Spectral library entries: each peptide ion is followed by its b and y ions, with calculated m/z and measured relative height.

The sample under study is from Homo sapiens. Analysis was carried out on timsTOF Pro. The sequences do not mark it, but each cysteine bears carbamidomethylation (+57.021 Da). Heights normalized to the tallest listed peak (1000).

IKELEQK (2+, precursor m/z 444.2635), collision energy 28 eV
275.1714 (743) "y2"
371.2289 (707) "b3"
404.2140 (872) "y3"
484.3130 (651) "b4"
517.2980 (780) "y4"
613.3555 (605) "b5"
646.3406 (1000) "y5"
774.4356 (890) "y6"

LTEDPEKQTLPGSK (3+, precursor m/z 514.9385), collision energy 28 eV
234.1448 (53) "y2"
291.1663 (484) "y3"
388.2191 (559) "y4"
542.8035 (782) "y10²⁺"
600.3170 (766) "y11²⁺"
602.3508 (479) "y6"
664.8383 (702) "y12²⁺"
715.3621 (1000) "y13²⁺"
730.4094 (351) "y7"
858.5043 (431) "y8"
941.4575 (500) "b8"
987.5469 (426) "y9"
1084.5997 (298) "y10"
1199.6266 (324) "y11"

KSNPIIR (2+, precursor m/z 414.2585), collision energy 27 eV
288.2030 (623) "y2"
401.2871 (521) "y3"
498.3398 (424) "y4"
612.3828 (791) "y5"
699.4148 (1000) "y6"

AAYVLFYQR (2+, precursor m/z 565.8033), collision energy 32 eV
306.1448 (272) "b3"
405.2133 (398) "b4"
466.2408 (326) "y3"
613.3093 (373) "y4"
726.3933 (1000) "y5"
825.4617 (351) "y6"
988.5251 (315) "y7"
1059.5621 (222) "y8"

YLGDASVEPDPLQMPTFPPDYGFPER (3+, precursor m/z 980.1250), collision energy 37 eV
401.2143 (455) "y3"
612.7878 (1000) "y10²⁺"
706.3406 (455) "b7"
777.3583 (740) "y13²⁺"
835.3832 (984) "b8"
883.3945 (114) "y7"
980.4472 (837) "y8"
1047.4629 (691) "b10"
1077.5000 (658) "y9"
1117.0172 (740) "y19²⁺"
1144.5157 (463) "b11"
1224.5684 (797) "y10"
1325.6161 (260) "y11"